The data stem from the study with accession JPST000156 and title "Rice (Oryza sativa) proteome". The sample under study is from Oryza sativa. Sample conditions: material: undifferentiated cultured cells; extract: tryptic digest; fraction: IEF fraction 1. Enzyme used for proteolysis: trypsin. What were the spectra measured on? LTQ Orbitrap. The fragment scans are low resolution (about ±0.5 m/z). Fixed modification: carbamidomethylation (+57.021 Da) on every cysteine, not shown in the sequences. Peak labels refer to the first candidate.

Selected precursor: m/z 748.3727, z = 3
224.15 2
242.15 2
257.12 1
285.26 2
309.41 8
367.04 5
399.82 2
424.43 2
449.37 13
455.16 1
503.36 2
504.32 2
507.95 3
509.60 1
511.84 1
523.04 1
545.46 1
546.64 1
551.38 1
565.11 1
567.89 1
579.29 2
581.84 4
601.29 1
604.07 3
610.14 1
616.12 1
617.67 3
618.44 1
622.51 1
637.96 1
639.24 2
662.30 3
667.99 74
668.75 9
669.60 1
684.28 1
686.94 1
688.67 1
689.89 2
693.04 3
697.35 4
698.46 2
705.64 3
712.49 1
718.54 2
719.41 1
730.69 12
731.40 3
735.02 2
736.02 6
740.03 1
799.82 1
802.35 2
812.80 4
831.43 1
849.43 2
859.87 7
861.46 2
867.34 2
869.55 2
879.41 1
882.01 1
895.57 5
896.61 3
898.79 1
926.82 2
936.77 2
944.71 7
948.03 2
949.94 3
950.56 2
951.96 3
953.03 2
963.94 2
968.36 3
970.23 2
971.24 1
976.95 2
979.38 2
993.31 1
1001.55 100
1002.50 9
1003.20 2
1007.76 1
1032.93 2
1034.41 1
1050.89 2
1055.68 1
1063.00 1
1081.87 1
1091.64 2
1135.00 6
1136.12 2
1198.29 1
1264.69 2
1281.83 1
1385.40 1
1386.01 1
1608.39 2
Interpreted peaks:
mz,ion
617.67,y5
309.41,y5++
367.04,y6++
944.71,y8
581.84,y10++
895.57,y16++
1001.55,y18++
667.99,y18+++
242.15,b2
Proposed sequence: QLPDADNITIAFPDDGAWKR
Match probability: 99%
Mods: none
Molecular formula: C100H151N27O32
Share of listed intensity explained: 50%
Cleavages seen: 6 of 19
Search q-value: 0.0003
Order not fixed by the main ion series: Q1-L2, P3-D4, A5-I10, A11-F12, P13-D14, G16-R20